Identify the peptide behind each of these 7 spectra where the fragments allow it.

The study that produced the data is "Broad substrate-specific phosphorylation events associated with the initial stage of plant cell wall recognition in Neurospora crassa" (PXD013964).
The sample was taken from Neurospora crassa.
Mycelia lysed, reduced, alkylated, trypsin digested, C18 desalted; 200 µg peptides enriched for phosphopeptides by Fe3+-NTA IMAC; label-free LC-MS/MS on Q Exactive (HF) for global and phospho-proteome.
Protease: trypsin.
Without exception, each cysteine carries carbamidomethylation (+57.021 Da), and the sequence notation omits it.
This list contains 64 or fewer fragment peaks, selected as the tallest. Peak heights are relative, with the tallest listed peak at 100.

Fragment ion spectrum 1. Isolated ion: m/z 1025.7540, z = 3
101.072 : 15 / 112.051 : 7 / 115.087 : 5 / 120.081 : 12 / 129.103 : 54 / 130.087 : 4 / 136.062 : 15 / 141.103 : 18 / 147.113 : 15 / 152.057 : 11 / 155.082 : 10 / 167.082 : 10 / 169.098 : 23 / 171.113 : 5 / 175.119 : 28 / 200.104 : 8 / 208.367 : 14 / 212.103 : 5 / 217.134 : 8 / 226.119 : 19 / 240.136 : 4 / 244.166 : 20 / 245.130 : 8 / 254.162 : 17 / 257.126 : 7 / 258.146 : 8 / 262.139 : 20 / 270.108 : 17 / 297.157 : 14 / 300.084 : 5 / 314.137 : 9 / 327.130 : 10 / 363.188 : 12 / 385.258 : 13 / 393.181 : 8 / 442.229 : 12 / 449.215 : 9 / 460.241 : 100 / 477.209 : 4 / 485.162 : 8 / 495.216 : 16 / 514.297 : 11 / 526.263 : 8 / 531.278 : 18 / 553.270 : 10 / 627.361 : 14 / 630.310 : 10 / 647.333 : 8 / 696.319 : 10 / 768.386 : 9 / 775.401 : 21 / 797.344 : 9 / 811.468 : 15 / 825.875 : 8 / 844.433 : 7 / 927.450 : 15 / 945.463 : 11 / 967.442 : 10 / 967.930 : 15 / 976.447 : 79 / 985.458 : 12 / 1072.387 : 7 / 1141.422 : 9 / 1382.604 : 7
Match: EGSNDSET(+79.97)PTQQAPAGPGDITS(+79.97)PFAPSEK (0.45) or EGSNDS(+79.97)ETPTQQAPAGPGDITS(+79.97)PFAPSEK (0.15) or EGS(+79.97)NDSETPTQQAPAGPGDITS(+79.97)PFAPSEK (0.15) or EGSNDSETPT(+79.97)QQAPAGPGDITS(+79.97)PFAPSEK (0.05)
From protein: Mucin-7 (NCU02952, Q7SHF2)
Organism: Neurospora crassa
Matched peaks for the leading candidate: 147.113: y1 +K | 363.188: y3 +SE | 460.241: y4 +P | 531.278: y5 +A | 775.401: y7 +PF | 825.875: y16^2+ | 129.103: y1-H2O | 130.087: y1-NH3 | 258.146: y2-H2O | 442.229: y4-H2O | 945.463: y9-H3PO4 | 485.162: b5-H2O | 212.103: internal GPG | 226.119: internal PAG | 240.136: internal APA | 270.108: internal PGD | 297.157: internal QAP | 314.137: internal PSE | 327.130: internal GPGD | 526.263: internal PTQQA | 101.072: immonium Q | 120.081: immonium F

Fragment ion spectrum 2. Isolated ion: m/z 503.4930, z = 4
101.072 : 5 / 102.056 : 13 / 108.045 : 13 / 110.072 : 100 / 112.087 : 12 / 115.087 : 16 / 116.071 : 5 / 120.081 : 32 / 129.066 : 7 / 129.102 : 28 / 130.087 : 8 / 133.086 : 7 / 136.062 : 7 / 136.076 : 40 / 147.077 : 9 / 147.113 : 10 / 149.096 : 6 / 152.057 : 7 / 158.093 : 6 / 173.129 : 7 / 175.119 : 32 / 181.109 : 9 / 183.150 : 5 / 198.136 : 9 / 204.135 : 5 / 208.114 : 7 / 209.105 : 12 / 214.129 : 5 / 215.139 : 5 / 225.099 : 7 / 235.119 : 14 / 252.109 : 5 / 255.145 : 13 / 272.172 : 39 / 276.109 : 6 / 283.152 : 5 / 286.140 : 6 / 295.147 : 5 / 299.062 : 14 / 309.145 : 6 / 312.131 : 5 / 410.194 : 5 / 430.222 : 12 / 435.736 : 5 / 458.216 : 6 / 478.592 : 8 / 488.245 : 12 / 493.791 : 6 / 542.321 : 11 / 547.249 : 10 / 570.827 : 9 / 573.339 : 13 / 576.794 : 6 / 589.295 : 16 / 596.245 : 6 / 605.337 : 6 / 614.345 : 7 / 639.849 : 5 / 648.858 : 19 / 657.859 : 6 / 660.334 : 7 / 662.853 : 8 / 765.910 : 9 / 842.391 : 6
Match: SSHAPHS(+79.97)SGPSLGRPSLTR (0.65) or SSHAPHSS(+79.97)GPSLGRPSLTR (0.35)
From protein: Frequency clock protein (frq, P19970)
Organism: Neurospora crassa
Matched peaks for the leading candidate: 175.119: y1 +R | 573.339: y5 | 493.791: y9^2+ | 542.321: y10^2+ +P | 570.827: y11^2+ +G | 614.345: y12^2+ +S | 312.131: b3 +SSH | 309.145: b6^2+ +APH | 158.093: y1-NH3 | 605.337: y12-H2O^2+ | 648.858: y13-H3PO4^2+ | 765.910: y15-H3PO4^2+ | 147.077: a2 | 110.072: immonium H | 112.087: immonium R-NH3

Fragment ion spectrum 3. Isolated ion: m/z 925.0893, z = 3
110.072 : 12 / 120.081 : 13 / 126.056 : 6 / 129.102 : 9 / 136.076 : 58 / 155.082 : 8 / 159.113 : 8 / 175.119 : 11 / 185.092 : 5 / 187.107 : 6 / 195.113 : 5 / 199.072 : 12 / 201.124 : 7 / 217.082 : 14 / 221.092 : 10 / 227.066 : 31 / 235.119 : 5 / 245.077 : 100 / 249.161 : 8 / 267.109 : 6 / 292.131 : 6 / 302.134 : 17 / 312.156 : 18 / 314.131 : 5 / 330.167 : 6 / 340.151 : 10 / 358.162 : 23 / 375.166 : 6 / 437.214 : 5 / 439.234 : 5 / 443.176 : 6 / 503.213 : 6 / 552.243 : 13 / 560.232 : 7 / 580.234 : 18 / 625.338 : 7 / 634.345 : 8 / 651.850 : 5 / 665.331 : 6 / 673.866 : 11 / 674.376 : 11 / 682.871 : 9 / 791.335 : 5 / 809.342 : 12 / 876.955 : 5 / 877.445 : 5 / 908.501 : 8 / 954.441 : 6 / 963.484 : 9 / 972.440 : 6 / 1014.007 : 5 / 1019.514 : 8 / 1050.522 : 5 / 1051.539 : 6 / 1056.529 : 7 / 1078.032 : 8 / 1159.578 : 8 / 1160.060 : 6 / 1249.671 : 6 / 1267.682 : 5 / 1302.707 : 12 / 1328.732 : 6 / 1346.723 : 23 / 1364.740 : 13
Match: EDIYGATPT(+79.97)DEHPPPFPPRPTSSGK (0.40) or EDIYGAT(+79.97)PTDEHPPPFPPRPTSSGK (0.15) or EDIYGATPTDEHPPPFPPRPTS(+79.97)SGK (0.15) or EDIYGATPTDEHPPPFPPRPTSS(+79.97)GK (0.10)
Matched peaks for the leading candidate: 1267.682: y12 | 634.345: y12^2+ | 1364.740: y13 +P | 682.871: y13^2+ | 245.077: b2 +ED | 358.162: b3 +I | 129.102: y1-H2O | 187.107: y2-NH3 | 908.501: y9-H2O | 1249.671: y12-H2O | 625.338: y12-H2O^2+ | 1346.723: y13-H2O | 673.866: y13-H2O^2+ | 963.484: y18-H3PO4^2+ | 1014.007: y19-H3PO4^2+ | 1078.032: y21-H3PO4^2+ | 227.066: b2-H2O | 340.151: b3-H2O | 503.213: b4-H2O | 560.232: b5-H2O | 972.440: b18-H3PO4^2+ | 217.082: a2 | 330.167: a3 | 195.113: internal PP | 221.092: internal YG | 235.119: internal HP | 267.109: internal EH | 292.131: internal YGA | 439.234: internal PPPF | 110.072: immonium H | 120.081: immonium F | 136.076: immonium Y

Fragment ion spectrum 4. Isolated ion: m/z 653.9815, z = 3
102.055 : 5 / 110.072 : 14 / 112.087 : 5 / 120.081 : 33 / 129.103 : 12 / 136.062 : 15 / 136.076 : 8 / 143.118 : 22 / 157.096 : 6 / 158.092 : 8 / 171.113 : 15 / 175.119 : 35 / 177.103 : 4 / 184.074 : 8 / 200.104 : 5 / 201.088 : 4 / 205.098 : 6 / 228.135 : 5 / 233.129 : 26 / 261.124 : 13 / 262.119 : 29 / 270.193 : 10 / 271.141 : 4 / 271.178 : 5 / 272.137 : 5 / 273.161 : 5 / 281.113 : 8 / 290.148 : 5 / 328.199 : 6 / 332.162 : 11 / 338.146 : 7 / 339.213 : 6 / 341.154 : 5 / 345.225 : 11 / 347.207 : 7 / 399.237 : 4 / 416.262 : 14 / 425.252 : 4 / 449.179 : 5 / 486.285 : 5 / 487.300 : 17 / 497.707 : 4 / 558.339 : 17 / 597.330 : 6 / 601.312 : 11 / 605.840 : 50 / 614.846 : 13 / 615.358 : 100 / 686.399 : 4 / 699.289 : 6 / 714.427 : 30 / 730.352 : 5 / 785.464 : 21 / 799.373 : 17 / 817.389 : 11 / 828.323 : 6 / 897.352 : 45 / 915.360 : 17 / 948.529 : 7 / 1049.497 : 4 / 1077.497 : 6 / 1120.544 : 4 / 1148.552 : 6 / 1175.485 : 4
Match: RLS(+79.97)FDESPYAVGAAAGIR (0.99)
Monoisotopic mass: 1958.9251 Da
Precursor error: -1.3 ppm
Matched intensity: 72%
From protein: Uncharacterized protein (NCU04558, Q7RW17)
Organism: Neurospora crassa
Matched peaks: 175.119: y1 +R | 345.225: y3 +GI | 416.262: y4 +A | 487.300: y5 +A | 558.339: y6 +A | 615.358: y7 +G | 714.427: y8 +V | 785.464: y9 +A | 948.529: y10 +Y | 270.193: b2 +RL | 699.289: b5 +S(+79.97)FD | 828.323: b6 +E | 915.360: b7 +S | 1175.485: b9 +PY | 158.092: y1-NH3 | 271.178: y2-NH3 | 328.199: y3-NH3 | 399.237: y4-NH3 | 339.213: b3-H3PO4 | 486.285: b4-H3PO4 | 601.312: b5-H3PO4 | 730.352: b6-H3PO4 | 817.389: b7-H3PO4 | 897.352: b7-H2O | 449.179: b7-H2O^2+ | 497.707: b8-H2O^2+ | 1077.497: b9-H3PO4 | 129.103: internal VG-CO | 143.118: internal AV-CO | 157.096: internal VG | 171.113: internal AV | 200.104: internal GAA | 228.135: internal AVG | 233.129: internal PY-CO | 261.124: internal PY | 271.141: internal GAAA | 332.162: internal PYA | 102.055: immonium E | 112.087: immonium R-NH3 | 120.081: immonium F | 136.076: immonium Y

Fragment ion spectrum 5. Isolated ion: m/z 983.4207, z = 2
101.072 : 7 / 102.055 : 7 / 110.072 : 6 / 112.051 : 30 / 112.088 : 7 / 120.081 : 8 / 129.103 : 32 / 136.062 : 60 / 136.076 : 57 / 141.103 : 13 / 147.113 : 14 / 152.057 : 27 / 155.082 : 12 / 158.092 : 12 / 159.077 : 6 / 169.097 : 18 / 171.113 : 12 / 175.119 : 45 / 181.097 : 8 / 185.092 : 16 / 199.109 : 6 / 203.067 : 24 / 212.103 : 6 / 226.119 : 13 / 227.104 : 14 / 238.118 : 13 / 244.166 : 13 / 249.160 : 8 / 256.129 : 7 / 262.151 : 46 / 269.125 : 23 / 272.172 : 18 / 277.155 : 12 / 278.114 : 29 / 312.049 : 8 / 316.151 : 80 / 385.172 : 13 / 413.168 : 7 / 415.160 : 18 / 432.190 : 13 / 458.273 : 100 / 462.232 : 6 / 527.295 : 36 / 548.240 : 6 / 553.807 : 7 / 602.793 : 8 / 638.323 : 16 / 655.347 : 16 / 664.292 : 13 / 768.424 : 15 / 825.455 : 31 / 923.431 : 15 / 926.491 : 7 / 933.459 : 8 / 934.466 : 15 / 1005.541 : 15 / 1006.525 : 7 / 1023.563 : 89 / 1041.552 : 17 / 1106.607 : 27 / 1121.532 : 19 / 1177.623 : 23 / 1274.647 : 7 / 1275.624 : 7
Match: SDIYNAT(+79.97)PTGLQS(+79.97)PVSR (0.99)
Monoisotopic mass: 1964.8282 Da
Precursor error: -0.7 ppm
Matched intensity: 57%
From protein: Uncharacterized protein (NCU07695, V5IM21)
Organism: Neurospora crassa
Matched peaks: 175.119: y1 +R | 262.151: y2 +S | 458.273: y4 +PV | 923.431: y8 | 1121.532: y10 +PT | 203.067: b2 +SD | 316.151: b3 +I | 664.292: b6 +YNA | 158.092: y1-NH3 | 527.295: y5-H3PO4 | 655.347: y6-H3PO4 | 825.455: y8-H3PO4 | 926.491: y9-H3PO4 | 1023.563: y10-H3PO4 | 602.793: y11-H3PO4^2+ | 1275.624: y12-H3PO4 | 159.077: internal TG | 171.113: internal GL | 181.097: internal PT-H2O | 199.109: internal PT | 238.118: internal PTG-H2O | 249.160: internal IY-CO | 256.129: internal PTG | 277.155: internal IY | 278.114: internal YN | 462.232: internal IYNA | 101.072: immonium Q | 112.088: immonium R-NH3 | 136.076: immonium Y

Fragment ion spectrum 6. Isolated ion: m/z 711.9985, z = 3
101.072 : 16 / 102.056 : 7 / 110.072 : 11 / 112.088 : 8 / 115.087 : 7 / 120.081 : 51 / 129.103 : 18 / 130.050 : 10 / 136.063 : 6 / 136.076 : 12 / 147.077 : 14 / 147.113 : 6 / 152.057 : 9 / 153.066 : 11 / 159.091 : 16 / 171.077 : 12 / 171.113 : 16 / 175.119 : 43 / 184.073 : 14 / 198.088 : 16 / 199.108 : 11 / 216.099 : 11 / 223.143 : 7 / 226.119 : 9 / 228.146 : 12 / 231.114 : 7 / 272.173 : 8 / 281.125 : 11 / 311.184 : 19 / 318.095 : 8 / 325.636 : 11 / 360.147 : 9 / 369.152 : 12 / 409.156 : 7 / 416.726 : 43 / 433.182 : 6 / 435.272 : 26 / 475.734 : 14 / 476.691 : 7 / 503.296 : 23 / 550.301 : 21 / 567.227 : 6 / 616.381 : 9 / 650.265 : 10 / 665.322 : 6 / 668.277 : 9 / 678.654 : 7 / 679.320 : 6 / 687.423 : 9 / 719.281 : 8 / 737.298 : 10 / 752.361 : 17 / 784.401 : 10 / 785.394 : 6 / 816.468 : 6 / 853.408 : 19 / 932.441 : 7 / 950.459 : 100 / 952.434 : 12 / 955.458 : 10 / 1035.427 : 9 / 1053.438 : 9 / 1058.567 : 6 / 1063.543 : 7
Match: RAT(+79.97)GTTSQSTLPTSDDLFR (0.90) or RATGT(+79.97)TSQSTLPTSDDLFR (0.05)
Monoisotopic mass: 2132.9739 Da
Precursor error: -0.1 ppm
Matched intensity: 58%
From protein: Inheritance of peroxisomes protein 1 (NCU02359, Q7S4W7)
Organism: Neurospora crassa
Matched peaks for the leading candidate: 175.119: y1 +R | 435.272: y3 +LF | 550.301: y4 +D | 665.322: y5 +D | 752.361: y6 +S | 853.408: y7 +T | 950.459: y8 +P | 475.734: y8^2+ | 1063.543: y9 +L | 228.146: b2 +RA | 409.156: b3 +T(+79.97) | 567.227: b5 +GT | 668.277: b6 +T | 932.441: y8-H2O | 311.184: b3-H3PO4 | 650.265: b6-H2O | 325.636: b6-H2O^2+ | 737.298: b7-H2O | 369.152: b7-H2O^2+ | 785.394: b8-H3PO4 | 433.182: b8-H2O^2+ | 1053.438: b10-H2O | 171.113: internal PT-CO | 198.088: internal SQ-H2O | 199.108: internal PT | 216.099: internal SQ | 318.095: internal SDD | 101.072: immonium Q | 112.088: immonium R-NH3 | 120.081: immonium F

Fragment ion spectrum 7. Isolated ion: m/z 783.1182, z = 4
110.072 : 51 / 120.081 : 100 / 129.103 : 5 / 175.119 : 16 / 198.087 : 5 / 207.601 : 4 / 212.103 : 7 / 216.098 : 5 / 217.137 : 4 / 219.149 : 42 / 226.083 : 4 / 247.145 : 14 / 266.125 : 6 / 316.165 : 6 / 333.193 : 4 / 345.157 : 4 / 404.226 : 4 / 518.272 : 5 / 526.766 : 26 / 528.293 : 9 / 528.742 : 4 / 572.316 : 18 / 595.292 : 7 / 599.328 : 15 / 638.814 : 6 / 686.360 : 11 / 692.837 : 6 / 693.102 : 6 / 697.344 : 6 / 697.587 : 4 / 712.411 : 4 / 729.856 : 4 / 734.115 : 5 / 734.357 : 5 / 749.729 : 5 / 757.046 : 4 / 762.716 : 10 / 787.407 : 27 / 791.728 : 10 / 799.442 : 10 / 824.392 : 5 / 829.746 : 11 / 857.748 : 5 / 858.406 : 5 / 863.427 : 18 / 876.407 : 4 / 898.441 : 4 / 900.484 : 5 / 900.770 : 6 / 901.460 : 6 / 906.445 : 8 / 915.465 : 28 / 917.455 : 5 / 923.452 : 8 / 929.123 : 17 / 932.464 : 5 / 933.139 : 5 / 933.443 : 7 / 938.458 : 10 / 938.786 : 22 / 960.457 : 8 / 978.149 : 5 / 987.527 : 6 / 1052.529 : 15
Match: VFSQTNS(+79.97)PLRPASASTESHHQTNPASAAR (0.60) or VFS(+79.97)QTNSPLRPASASTESHHQTNPASAAR (0.20) or VFSQT(+79.97)NSPLRPASASTESHHQTNPASAAR (0.05)
From protein: Vacuolar assembly protein (NCU05902, Q7S403)
Organism: Neurospora crassa
Matched peaks for the leading candidate: 175.119: y1 +R | 404.226: y4 +SAA | 572.316: y6 +PA | 686.360: y7 +N | 787.407: y8 +T | 915.465: y9 +Q | 1052.529: y10 +H | 526.766: y10^2+ | 595.292: y11^2+ +H | 638.814: y12^2+ +S | 876.407: y17^2+ | 960.457: y19^2+ +PA | 762.716: y22^3+ +PLR | 247.145: b2 +VF | 898.441: y9-NH3 | 316.165: b3-H2O | 219.149: a2 | 198.087: internal SQ-H2O | 212.103: internal NP | 216.098: internal SQ | 266.125: internal HQ | 110.072: immonium H | 120.081: immonium F